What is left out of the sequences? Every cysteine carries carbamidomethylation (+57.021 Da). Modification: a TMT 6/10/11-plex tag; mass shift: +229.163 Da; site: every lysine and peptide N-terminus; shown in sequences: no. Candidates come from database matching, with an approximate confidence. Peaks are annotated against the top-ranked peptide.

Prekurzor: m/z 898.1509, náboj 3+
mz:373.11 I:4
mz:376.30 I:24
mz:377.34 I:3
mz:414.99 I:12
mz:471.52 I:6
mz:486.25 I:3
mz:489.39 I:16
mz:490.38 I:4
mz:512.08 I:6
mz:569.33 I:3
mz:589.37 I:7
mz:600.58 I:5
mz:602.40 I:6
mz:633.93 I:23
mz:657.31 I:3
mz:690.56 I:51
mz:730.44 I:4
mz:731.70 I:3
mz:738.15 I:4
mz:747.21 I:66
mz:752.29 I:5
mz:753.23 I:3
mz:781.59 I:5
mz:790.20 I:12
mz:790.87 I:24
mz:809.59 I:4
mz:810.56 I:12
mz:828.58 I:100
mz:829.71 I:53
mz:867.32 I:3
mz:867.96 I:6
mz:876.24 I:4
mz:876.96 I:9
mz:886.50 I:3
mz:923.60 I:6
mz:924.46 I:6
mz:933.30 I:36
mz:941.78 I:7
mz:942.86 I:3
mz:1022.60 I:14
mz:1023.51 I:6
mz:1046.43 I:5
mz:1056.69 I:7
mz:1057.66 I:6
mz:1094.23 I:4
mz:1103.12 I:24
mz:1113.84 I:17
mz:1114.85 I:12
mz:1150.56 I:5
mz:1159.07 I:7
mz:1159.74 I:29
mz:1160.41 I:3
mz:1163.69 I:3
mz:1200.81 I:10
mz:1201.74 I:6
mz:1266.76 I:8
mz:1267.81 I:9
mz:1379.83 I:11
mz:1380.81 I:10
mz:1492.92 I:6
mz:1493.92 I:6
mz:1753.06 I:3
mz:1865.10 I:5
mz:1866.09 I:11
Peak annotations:
mz,ion
376.30,y1+
377.34,y1+ iso1
414.99,y5++
489.39,y2+
490.38,y2+ iso1
589.37,b3+
602.40,y3+
633.93,b9++
690.56,b10++
731.70,y4+
738.15,b11-H2O++
747.21,b11++
752.29,b4+
753.23,b4+ iso1
790.87,b12++
809.59,b5+
828.58,y5+
829.71,y5+ iso1
923.60,b6+
933.30,b15++
941.78,y6+
1022.60,b7+
1023.51,b7+ iso1
1046.43,b17++
1056.69,y7+
1113.84,y8+
1114.85,y8+ iso1
1200.81,y9+
1201.74,y9+ iso1
1266.76,b9+
1379.83,b10+
1380.81,b10+ iso1
1492.92,b11+
1493.92,b11+ iso1
1753.06,y14-NH3+
1865.10,b15+
1866.09,y15-H2O+
Proposed sequence: ETEYGNVDELLSGDLPELLK
Assignment confidence: almost certain
Modified residues: only the fixed ones
Molecular formula: C114[13C]8H196N24[15N]2O41
Cleavages seen: 16 of 19
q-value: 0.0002
Observed mass: 2691.431 Da
Stretches of unproven order: E1-E3, D8-E9

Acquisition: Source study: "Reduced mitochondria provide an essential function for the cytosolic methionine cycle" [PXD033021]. Sample origin: Paratrimastix pyriformis. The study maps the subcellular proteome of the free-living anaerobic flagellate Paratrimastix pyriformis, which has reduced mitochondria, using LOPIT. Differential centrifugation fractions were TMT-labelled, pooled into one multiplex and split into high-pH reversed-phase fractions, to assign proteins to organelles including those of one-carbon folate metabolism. Conditions of this sample: material: cells; tmt channels: differential centrifugation subcellular fractions (LOPIT). The peptides come from proteins digested with trypsin. These are CID spectra acquired on Orbitrap Fusion. Fragment m/z values are accurate only to about 0.5.